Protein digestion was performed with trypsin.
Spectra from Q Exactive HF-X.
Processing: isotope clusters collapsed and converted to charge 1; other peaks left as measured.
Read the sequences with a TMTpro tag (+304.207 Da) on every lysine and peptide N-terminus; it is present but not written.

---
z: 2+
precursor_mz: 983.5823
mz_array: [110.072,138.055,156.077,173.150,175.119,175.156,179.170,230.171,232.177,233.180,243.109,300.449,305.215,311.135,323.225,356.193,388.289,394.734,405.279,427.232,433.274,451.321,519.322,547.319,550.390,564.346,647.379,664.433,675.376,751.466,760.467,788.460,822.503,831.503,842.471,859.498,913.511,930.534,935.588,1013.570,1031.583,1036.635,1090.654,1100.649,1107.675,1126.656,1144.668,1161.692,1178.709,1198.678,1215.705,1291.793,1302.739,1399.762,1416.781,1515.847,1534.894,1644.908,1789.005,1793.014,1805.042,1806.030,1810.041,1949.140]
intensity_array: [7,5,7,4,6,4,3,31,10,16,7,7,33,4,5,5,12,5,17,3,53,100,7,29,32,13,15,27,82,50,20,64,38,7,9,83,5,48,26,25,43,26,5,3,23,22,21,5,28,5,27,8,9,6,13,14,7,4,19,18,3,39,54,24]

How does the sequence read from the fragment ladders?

For the precursor at m/z 983.5823 in charge state 2+, the neutral mass is 1965.150 Da.

Series: y; read from: C-terminus; start: water plus a proton (19.018):
y1 451.321: +432.303 = K(+304.21)
y2 550.390: +99.069 = V
y3 664.433: +114.043 = N
y4 751.466: +87.033 = S
y5 822.503: +71.037 = A
y6 935.588: +113.085 = L/I
y7 1036.635: +101.047 = T
y8 1107.675: +71.040 = A
y9 1178.709: +71.034 = A
y10 1291.793: +113.084 = L/I
Gap between the last y ion and the whole peptide (MH+): 674.36 = residues left unassigned

b-ion series, N-terminus onward, starting at 1.007 (a proton):
b1 433.274: +432.267 = Q with the terminal +304.21
b2 547.319: +114.045 = N
b3 675.376: +128.057 = Q
b4 788.460: +113.084 = L/I
b5 859.498: +71.038 = A
b6 930.534: +71.036 = A
b7 1031.583: +101.049 = T
b8 1144.668: +113.085 = L/I
b9 1215.705: +71.037 = A
b10 1302.739: +87.034 = S
b11 1416.781: +114.042 = N
b12 1515.847: +99.066 = V
Beyond the last b ion, up to the whole peptide (MH+, less water): 432.30 = K(+304.21)

The peptide that matches is QNQLAATLASNVK, with a calculated mass of 1965.150 Da. The masses do not tell L from I, so that choice is not read from the ladders.

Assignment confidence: 99%
Peaks accounted for: 451.321 = y1 | 550.390 = y2 | 664.433 = y3 | 751.466 = y4 | 822.503 = y5 | 935.588 = y6 | 1036.635 = y7 | 1107.675 = y8 | 1178.709 = y9 | 1291.793 = y10 | 433.274 = b1 | 547.319 = b2 | 675.376 = b3 | 788.460 = b4 | 859.498 = b5 | 930.534 = b6 | 1031.583 = b7 | 1144.668 = b8 | 1215.705 = b9 | 1302.739 = b10 | 1416.781 = b11 | 1515.847 = b12 | 1090.654 = y8-17 | 1161.692 = y9-17 | 842.471 = b5-17 | 913.511 = b6-17 | 1013.570 = b7-18 | 1126.656 = b8-18 | 1198.678 = b9-17 | 1399.762 = b11-17 | 405.279 = a1 | 519.322 = a2 | 647.379 = a3 | 760.467 = a4 | 831.503 = a5 | 243.109 = int NQ | 356.193 = int NQL | 427.232 = int NQLA | 305.215 = tag ion